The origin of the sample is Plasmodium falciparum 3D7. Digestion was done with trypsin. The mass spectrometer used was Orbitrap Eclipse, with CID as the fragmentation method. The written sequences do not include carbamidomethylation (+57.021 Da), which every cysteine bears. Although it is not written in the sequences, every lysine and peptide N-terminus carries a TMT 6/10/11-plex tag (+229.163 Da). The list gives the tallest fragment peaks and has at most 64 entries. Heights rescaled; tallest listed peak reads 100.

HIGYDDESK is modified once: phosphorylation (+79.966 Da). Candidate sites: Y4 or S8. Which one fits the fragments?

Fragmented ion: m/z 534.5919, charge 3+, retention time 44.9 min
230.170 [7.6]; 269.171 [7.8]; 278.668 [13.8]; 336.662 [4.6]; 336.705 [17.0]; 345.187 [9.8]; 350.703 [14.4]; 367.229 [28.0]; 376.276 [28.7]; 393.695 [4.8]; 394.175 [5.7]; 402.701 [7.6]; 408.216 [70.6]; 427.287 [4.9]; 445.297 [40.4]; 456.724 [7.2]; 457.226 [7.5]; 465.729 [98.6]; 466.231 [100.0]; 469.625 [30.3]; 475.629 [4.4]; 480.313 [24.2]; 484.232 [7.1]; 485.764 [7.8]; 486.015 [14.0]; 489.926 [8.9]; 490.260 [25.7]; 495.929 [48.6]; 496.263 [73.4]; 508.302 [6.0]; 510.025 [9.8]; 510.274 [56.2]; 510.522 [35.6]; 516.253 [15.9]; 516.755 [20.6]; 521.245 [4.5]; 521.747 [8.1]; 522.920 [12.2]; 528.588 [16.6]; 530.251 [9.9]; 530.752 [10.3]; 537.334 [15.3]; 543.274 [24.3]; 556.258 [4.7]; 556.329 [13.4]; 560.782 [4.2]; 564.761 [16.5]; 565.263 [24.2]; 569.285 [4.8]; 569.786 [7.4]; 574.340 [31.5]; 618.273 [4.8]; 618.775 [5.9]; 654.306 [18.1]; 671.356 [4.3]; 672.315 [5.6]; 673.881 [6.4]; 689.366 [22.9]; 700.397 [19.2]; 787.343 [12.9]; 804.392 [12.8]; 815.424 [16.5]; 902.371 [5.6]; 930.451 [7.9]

The modified residue is S8: HIGYDDES[Phospho]K. ion(s): b5++ at 408.216, b6++ at 465.729 and y2+ at 543.274 | fits: S8 | does not fit: Y4.

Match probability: 0.99
Peak identities:
- 376.276: y1+ +K
- 543.274: y2+ +S[Phospho]
- 672.315: y3+ +E
- 336.662: y3++
- 787.343: y4+ +D
- 394.175: y4++
- 902.371: y5+ +D
- 618.273: y8++ +IGY
- 367.229: b1+ +H
- 480.313: b2+ +I
- 537.334: b3+ +G
- 269.171: b3++
- 700.397: b4+ +Y
- 350.703: b4++
- 815.424: b5+ +D
- 408.216: b5++
- 930.451: b6+ +D
- 465.729: b6++
- 530.251: b7++ +E
- 445.297: y2-H3PO4+
- 574.340: y3-H3PO4+
- 654.306: y3-H2O+
- 689.366: y4-H3PO4+
- 345.187: y4-H3PO4++
- 804.392: y5-H3PO4+
- 402.701: y5-H3PO4++
- 484.232: y6-H3PO4++
- 569.285: y8-H3PO4++
- 456.724: b6-H2O++
- 521.245: b7-H2O++
- 564.761: b8-H3PO4++
- 528.588: p-H2O+++
- 230.170: intact tag
- 457.226: b6-H2O++ M+1
- 466.231: b6++ M+1
- 530.752: b7++ M+1
- 618.775: y8++ M+1